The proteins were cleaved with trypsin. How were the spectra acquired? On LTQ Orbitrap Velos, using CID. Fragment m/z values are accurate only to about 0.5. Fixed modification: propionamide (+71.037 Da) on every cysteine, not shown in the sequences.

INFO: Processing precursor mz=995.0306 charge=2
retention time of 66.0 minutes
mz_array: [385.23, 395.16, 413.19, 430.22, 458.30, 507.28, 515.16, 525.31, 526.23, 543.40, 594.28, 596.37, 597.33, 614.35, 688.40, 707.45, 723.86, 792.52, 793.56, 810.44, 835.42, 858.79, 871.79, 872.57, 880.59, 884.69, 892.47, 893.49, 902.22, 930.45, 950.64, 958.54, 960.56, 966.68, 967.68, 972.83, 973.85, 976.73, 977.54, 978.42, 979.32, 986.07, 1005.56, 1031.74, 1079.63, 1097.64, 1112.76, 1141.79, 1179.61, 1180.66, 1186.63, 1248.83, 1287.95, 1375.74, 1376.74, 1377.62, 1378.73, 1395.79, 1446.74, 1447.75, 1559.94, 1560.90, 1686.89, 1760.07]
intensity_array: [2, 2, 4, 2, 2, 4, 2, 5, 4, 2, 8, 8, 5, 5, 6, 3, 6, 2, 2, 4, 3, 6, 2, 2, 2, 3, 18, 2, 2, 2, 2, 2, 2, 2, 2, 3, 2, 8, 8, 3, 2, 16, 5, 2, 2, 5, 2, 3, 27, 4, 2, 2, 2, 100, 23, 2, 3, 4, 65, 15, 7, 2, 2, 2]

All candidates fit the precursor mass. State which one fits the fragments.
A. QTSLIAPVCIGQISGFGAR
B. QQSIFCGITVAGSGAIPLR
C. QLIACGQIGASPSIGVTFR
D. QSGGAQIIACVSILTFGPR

Option A. b and y ions that find a matching peak: 21 for A, 2 for B, 0 for C and 2 for D.

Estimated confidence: 0.99
Marked peaks: 413.19 b4-NH3 | 430.22 b4 | 507.28 y5 | 525.31 b5-H2O | 543.40 b5 | 594.28 y6 | 596.37 b6-H2O | 614.35 b6 | 688.40 y13^2 | 707.45 y7 | 723.86 y14^2 | 792.52 b8-H2O | 810.44 b8 | 835.42 y8 | 880.59 y17^2 | 892.47 y9 | 893.49 y9+i | 986.07 precursor-H2O^2 | 1005.56 y10 | 1079.63 b10-H2O | 1097.64 b10 | 1179.61 y11 | 1180.66 y11+i | 1375.74 y13 | 1376.74 y13+i | 1378.73 b13-NH3 | 1395.79 b13 | 1446.74 y14 | 1447.75 y14+i | 1559.94 y15 | 1560.90 y15+i | 1686.89 b16